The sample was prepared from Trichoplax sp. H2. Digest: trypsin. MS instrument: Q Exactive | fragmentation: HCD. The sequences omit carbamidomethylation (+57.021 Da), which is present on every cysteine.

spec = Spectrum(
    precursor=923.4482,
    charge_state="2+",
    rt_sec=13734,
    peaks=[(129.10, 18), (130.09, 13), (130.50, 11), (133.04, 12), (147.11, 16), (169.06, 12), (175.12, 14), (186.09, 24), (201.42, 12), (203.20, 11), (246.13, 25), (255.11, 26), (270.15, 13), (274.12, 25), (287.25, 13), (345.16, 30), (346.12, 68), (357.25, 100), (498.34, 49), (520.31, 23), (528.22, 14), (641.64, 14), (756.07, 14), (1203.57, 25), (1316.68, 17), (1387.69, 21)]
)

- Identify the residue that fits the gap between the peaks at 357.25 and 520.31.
  The step is 163.06; tyrosine (Y) has residue mass 163.06 and matches it.

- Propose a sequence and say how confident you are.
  {"GQCIAINQDYYYPLK": "very high, 99%"}

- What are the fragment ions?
  147.11 is y1, 357.25 is y3, 520.31 is y4, 1203.57 is y9, 1387.69 is y11, 186.09 is b2, 346.12 is b3, 129.10 is y1-H2O, 130.09 is y1-NH3, 169.06 is b2-NH3, 246.13 is internal CI-CO, 274.12 is internal CI, 345.16 is internal CIA, 133.04 is immonium C(cam)

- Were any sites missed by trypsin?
  None.

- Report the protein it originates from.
  DOMON domain-containing protein (TRIADDRAFT_64351, B3SB41, Trichoplax adhaerens), residues 212 to 226.